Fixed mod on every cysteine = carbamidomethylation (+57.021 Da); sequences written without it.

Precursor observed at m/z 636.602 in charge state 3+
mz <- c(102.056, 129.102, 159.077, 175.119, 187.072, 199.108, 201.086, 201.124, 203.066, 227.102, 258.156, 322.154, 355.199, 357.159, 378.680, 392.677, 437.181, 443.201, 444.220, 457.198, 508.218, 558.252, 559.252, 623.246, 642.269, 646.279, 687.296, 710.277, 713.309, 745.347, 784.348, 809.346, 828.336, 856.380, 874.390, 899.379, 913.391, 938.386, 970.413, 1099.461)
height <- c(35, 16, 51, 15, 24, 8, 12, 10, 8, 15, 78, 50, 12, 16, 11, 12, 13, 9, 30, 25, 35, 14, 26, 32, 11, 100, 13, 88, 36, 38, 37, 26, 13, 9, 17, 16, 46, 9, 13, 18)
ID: DAPEKDGDAAEVSDADM(ox)R
Certainty: 99%
Modifications: oxidation on M17; Bonds covered: 12 of 17; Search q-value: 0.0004; Precursor neutral mass: 1906.784 Da; Stretches of unproven order: D1-A2, P3-G7
Annotation:
mz,ion
175.119,y1
322.154,y2
437.181,y3
508.218,y4
623.246,y5
710.277,y6
809.346,y7
938.386,y8
187.072,b2
713.309,b7
357.159,b7^2
828.336,b8
899.379,b9
970.413,b10
1099.461,b11
258.156,y2-64
444.220,y4-64
646.279,y6-64
745.347,y7-64
874.390,y8-64
159.077,a2
199.108,internal PE-28
201.086,internal AE
203.066,internal SD
227.102,internal PE
355.199,internal PEK
642.269,internal PEKDGD
102.056,imm(E)

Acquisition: organism=Methylomonas sp. Sample conditions: strain: DH-1; material: cells; medium: nitrate mineral salts medium with 20% methane. Protease: trypsin. Spectra were acquired by HCD fragmentation; the instrument was Q Exactive Plus.